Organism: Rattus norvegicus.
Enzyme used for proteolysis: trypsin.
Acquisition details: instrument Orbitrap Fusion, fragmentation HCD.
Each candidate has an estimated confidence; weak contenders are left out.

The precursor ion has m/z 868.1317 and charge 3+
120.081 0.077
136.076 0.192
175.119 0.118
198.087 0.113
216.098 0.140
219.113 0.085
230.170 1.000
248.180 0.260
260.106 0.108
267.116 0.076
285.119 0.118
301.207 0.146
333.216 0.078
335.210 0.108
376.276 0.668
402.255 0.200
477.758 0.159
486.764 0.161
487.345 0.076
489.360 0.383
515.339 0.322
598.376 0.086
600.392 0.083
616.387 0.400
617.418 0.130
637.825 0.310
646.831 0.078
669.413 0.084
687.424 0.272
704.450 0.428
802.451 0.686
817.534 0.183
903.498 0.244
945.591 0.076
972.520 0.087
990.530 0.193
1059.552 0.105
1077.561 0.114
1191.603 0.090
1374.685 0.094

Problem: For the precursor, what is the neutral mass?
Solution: 2601.373 Da, calculated as (m/z − 1.00728) × 3.

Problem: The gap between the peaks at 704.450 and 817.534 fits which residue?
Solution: gap=113.084; residue=leucine or isoleucine (L/I); residue mass=113.084

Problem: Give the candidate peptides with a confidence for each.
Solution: (+229.16)-ATLTADTSSNTAYMQLSQLK(+229.16), 0.99

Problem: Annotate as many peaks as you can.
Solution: imm. Y (136.08) | int NT-H2O (198.09) | int NT (216.10) | tag ion (230.17) | int MQ (260.11) | b1+ (301.21) | y1+ (376.28) | b2+ (402.26) | a3+ (487.35) | y2+ (489.36) | b3+ (515.34) | b4-H2O+ (598.38) | y3-NH3+ (600.39) | b4+ (616.39) | y3+ (617.42) | b5-H2O+ (669.41) | b5+ (687.42) | y4+ (704.45) | b6+ (802.45) | y5+ (817.53) | b7+ (903.50) | y6+ (945.59) | b8-H2O+ (972.52) | b8+ (990.53) | b9-H2O+ (1059.55) | b9+ (1077.56) | b10+ (1191.60)

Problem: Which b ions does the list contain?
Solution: b1, b2, b3, b4, b5, b6, b7, b8, b9 and b10.

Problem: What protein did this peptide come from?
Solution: RCG21088 (rCG_21088, A6KDI4), residues 87 to 106; it is shared, with other genes numbering 1.

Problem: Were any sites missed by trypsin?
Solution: None present.